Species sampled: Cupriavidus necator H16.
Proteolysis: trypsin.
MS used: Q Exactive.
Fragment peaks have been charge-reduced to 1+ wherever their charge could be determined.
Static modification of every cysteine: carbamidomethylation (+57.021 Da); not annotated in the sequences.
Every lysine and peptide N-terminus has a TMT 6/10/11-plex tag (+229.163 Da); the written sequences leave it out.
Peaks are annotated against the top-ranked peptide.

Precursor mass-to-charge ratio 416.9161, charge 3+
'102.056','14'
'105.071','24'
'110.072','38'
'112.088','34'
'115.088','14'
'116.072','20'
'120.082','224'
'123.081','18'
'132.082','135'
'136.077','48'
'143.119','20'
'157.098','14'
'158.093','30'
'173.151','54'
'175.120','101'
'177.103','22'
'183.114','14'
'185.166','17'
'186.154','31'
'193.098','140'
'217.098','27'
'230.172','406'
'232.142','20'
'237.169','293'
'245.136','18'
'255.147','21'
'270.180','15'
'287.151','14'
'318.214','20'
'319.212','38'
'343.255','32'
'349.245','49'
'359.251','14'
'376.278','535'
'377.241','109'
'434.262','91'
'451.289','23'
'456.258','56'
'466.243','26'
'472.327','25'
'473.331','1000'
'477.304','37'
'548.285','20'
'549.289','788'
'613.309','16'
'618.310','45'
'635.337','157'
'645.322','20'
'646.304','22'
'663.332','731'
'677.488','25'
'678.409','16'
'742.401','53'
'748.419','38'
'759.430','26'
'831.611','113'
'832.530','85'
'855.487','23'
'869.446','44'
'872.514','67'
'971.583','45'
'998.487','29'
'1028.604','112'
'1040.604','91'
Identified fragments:
  120.08 immonium F
  230.17 cleaved tag
  237.17 y2++
  349.25 a1
  359.25 y1-NH3
  376.28 y1
  377.24 b1
  434.26 b2
  473.33 y2
  549.29 b3
  635.34 a4
  645.32 b4-H2O
  646.30 b4-NH3
  663.33 b4
  855.49 y6-NH3
  872.51 y6
Sequences that fit:
#1 FGDNLPK [0.99]
Theoretical neutral mass: 1247.7280 Da
Matched intensity: 70%
Backbone bonds with an ion: 6 of 6
Residues whose order the peaks leave open: none